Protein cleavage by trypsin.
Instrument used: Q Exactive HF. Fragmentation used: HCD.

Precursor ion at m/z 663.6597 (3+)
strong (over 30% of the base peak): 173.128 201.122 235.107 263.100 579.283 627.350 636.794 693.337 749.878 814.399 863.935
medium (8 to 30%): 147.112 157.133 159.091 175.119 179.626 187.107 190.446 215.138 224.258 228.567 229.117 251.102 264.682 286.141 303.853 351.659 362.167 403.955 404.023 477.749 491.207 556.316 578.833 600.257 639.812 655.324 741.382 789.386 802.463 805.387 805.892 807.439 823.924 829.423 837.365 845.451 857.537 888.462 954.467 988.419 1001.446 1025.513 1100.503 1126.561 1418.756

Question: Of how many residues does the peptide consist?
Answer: 18 residues long.

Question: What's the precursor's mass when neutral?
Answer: 1987.957 Da, the result of (m/z minus 1.00728) times 3.

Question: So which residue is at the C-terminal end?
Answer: R (arginine).

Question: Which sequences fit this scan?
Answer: DFVEILDGRDSDAPVQGR
Confidence in the match: 0.99
Other possibilities: none in contention

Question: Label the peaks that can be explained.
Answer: 175.119 [y_1] | 201.122 [int VE-CO] | 229.117 [int VE] | 235.107 [a_2] | 263.100 [b_2] | 362.167 [b_3] | 491.207 [b_4] | 556.316 [y_5] | 579.283 [y_11²⁺] | 627.350 [y_6] | 636.794 [y_12²⁺] | 693.337 [y_13²⁺] | 749.878 [y_14²⁺] | 805.387 [y_15-H2O²⁺] | 805.892 [y_15-NH3²⁺] | 814.399 [y_15²⁺] | 829.423 [y_8] | 863.935 [y_16²⁺]